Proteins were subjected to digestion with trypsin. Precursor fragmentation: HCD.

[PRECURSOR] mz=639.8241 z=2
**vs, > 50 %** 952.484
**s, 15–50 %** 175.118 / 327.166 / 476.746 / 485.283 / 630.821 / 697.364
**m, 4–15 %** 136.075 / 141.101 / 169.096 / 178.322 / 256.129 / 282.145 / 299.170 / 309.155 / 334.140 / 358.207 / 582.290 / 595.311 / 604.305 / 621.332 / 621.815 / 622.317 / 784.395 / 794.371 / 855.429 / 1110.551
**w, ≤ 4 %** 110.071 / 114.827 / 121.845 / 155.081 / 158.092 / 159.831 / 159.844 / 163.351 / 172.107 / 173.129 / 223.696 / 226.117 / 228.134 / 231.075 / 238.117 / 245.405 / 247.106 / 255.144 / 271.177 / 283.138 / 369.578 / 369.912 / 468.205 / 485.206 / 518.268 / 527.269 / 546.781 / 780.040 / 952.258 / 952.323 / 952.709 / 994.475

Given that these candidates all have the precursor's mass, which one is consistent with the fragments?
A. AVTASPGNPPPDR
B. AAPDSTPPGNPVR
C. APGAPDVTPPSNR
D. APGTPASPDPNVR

D, sequence APGTPASPDPNVR.

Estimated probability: 0.99
Peak labels: 141.101 [a2] | 155.081 [internal PG] | 158.092 [y1-NH3] | 169.096 [b2] | 175.118 [y1] | 226.117 [b3] | 238.117 [internal PGT-H2O] | 256.129 [internal PGT] | 299.170 [a4] | 309.155 [b4-H2O] | 327.166 [b4] | 468.205 [internal PASPD] | 476.746 [y9++] | 485.283 [y4] | 518.268 [y10-H2O++] | 527.269 [y10++] | 546.781 [y11-H2O++] | 582.290 [b7] | 604.305 [y12++] | 630.821 [parent-H2O++] | 697.364 [y6] | 784.395 [y7] | 794.371 [b9] | 855.429 [y8] | 952.484 [y9] | 1110.551 [y11]